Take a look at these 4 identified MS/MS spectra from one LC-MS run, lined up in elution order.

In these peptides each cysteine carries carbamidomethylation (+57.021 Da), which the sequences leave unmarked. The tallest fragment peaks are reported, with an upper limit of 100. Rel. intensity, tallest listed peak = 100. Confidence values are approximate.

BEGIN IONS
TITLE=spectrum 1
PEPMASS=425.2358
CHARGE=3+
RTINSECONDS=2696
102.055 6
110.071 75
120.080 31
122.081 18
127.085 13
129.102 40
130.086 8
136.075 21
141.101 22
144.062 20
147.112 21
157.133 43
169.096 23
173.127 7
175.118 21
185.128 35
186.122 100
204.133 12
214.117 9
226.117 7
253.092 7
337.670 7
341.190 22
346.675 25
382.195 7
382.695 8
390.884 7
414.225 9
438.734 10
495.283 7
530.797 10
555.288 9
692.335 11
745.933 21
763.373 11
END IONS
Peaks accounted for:
  147.112 y1
  204.133 y2
  341.190 y3
  555.288 y5
  692.335 y6
  346.675 y6²⁺
  763.373 y7
  382.195 y7²⁺
  438.734 y8²⁺
  495.283 y9²⁺
  530.797 y10²⁺
  214.117 b2
  129.102 y1-H2O
  130.086 y1-NH3
  337.670 y6-H2O²⁺
  186.122 a2
  157.133 internal-AI-CO
  185.128 internal-AI
  253.092 internal-DH
  110.071 H immonium
Likeliest peptide: NVAIIAHVDHGK
Certainty: 98%
Could also be: none found

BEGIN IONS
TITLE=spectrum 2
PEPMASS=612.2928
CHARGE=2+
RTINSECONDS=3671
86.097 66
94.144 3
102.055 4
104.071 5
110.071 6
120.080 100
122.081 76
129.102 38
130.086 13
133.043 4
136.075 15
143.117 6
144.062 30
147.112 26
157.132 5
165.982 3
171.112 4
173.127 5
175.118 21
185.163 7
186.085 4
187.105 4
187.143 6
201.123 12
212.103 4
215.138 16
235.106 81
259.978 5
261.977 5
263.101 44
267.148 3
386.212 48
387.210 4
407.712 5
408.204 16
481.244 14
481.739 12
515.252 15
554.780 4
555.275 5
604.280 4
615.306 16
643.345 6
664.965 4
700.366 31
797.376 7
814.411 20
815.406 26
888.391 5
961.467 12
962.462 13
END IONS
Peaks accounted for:
  175.118 y1
  386.212 y3
  515.252 y4
  643.345 y5
  700.366 y6
  814.411 y7
  407.712 y7²⁺
  961.467 y8
  481.244 y8²⁺
  554.780 y9²⁺
  263.101 b2
  797.376 y7-NH3
  235.106 a2
  212.103 internal-PN
  102.055 E immonium
  120.080 F immonium
  962.462 y8 M+1
Likeliest peptide: DFFNGKEPNR
Certainty: 99%
Could also be: none found

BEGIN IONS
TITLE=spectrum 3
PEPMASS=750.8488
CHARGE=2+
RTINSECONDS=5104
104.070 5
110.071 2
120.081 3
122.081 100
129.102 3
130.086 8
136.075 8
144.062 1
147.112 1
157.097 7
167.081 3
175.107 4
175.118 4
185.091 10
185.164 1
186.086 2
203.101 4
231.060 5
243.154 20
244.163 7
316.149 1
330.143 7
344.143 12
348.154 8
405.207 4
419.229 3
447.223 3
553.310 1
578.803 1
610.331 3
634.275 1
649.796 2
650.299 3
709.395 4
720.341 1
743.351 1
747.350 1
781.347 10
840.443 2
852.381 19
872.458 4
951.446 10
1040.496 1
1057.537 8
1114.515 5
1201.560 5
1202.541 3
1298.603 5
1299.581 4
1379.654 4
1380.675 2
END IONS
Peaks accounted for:
  175.118 y1
  405.207 y3
  634.275 y5
  781.347 y6
  852.381 y7
  951.446 y8
  1114.515 y9
  1201.560 y10
  1298.603 y11
  649.796 y11²⁺
  203.101 b2
  185.091 b2-H2O
  175.107 a2
  330.143 internal-PSY-H2O
  348.154 internal-PSY
  447.223 internal-PSYV
  120.081 F immonium
  136.075 Y immonium
Likeliest peptide: TTPSYVAFNDTER
Certainty: 99%
Could also be: none found
Further peaks fit a co-eluting peptide: DDLVGQYVGHTAPK, charge 2, m/z 750.38; its peaks: y1 147.112, b2 231.060, y2 244.163, b3 344.143, y5 553.310, y6 610.331, y7 709.395, y8 872.458, y10 1057.537

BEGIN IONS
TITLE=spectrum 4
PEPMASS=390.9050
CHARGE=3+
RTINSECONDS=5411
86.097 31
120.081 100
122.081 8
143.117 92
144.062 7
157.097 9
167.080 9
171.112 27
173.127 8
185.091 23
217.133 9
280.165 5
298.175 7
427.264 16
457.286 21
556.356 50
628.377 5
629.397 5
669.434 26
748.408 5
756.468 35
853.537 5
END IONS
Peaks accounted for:
  457.286 y4
  556.356 y5
  669.434 y6
  756.468 y7
  427.264 y8²⁺
  171.112 b2
  143.117 a2
  157.097 internal-VG
  167.080 internal-PS-H2O
  185.091 internal-PS
  280.165 internal-PSI-H2O
  298.175 internal-PSI
  86.097 L/I immonium
  120.081 F immonium
Likeliest peptide: AVFPSIVGRPK
Certainty: 99%
Could also be: none found

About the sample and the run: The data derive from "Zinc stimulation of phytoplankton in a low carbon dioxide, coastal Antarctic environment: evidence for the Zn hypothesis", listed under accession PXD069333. Recorded for this sample: organism: marine phytoplankton community (marine metagenome); material: seawater particulate biomass on GFF filter; setting: coastal Antarctic surface ocean, shipboard incubation; treatment: iron. Digestion: trypsin. MS instrument: Orbitrap Fusion.